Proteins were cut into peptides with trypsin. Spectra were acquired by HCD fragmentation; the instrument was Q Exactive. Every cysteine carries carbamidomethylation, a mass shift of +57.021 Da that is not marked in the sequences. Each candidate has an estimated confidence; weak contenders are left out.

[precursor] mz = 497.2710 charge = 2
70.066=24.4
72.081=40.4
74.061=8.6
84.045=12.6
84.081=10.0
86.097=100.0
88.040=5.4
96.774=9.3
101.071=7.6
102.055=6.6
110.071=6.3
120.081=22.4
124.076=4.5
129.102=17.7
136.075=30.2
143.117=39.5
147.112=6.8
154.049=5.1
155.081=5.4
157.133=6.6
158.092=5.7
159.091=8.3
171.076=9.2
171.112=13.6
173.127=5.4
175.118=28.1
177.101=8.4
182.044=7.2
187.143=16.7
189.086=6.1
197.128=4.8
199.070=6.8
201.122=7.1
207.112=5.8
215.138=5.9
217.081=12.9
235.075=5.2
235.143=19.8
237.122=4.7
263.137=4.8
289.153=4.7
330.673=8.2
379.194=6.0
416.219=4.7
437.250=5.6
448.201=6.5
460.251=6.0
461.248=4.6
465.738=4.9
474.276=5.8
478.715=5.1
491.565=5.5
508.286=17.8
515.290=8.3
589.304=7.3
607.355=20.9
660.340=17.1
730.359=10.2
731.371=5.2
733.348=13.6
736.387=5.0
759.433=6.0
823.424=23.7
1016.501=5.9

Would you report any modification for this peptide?
No, there is none to report.

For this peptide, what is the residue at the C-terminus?
Residue: arginine (R).

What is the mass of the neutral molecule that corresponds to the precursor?
The m/z less the proton mass (1.00728), all multiplied by 2, is 992.527 Da.

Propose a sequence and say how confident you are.
GLSEVAYVR
ID confidence: confident

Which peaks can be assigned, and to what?
72.081 V immonium, 84.045 E-H2O immonium, 86.097 L/I immonium, 102.055 E immonium, 136.075 Y immonium, 143.117 a2, 158.092 y1-NH3, 171.112 b2, 173.127 int. LS-CO, 175.118 y1, 189.086 int. SE-CO, 199.070 int. SE-H2O, 201.122 int. LS, 217.081 int. SE, 235.143 int. YV-CO, 263.137 int. YV, 437.250 y3, 460.251 y8-NH3++, 508.286 y4, 607.355 y5, 736.387 y6, 823.424 y7